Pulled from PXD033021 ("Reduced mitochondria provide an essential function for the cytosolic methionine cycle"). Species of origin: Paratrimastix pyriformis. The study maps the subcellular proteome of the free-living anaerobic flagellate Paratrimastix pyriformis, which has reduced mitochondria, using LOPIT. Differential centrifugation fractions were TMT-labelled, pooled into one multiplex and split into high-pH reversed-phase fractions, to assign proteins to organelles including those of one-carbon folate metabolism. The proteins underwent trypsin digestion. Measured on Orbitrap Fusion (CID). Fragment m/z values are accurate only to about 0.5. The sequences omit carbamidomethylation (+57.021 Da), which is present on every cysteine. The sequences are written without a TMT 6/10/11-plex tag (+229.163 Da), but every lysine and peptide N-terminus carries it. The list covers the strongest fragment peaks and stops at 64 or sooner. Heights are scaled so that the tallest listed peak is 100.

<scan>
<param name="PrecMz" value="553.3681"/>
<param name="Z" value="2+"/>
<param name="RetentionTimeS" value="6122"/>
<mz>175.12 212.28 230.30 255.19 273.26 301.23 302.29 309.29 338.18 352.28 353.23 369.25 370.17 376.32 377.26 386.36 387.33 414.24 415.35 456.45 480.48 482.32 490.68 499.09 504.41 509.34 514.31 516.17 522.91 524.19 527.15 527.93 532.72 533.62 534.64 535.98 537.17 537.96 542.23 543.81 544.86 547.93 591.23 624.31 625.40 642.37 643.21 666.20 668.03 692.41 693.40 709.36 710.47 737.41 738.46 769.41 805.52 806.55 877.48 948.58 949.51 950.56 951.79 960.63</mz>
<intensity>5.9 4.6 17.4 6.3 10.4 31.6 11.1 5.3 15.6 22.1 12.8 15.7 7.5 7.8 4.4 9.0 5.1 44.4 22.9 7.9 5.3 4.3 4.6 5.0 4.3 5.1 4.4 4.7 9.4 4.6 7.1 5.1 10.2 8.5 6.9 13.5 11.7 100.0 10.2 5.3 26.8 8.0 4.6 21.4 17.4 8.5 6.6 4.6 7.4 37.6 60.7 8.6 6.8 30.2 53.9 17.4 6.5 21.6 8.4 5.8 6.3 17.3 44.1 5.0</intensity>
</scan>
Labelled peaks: 175.12 y1 +R, 369.25 y3 +PP, 482.32 y4 +L, 692.41 y6 +PL, 805.52 y7 +L, 301.23 b1 +A, 414.24 b2 +L, 624.31 b4 +PL, 737.41 b5 +L, 255.19 y2-NH3, 352.28 y3-NH3, 273.26 a1, 386.36 a2, 806.55 a6
Putative peptide: ALPLLPPR, probability 98%
Mods: only the fixed ones
Elemental formula: C50[13C]4H93N12[15N]O11
Monoisotopic mass: 1104.7222 Da
Explained intensity: 29%
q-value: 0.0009
From protein: Citrate lyase alpha chain (PAPYR_9652, A0ABQ8U7X2)
Organism: Paratrimastix pyriformis
Neutral mass: 1104.722 Da
Residues the ladder does not order: P3-L4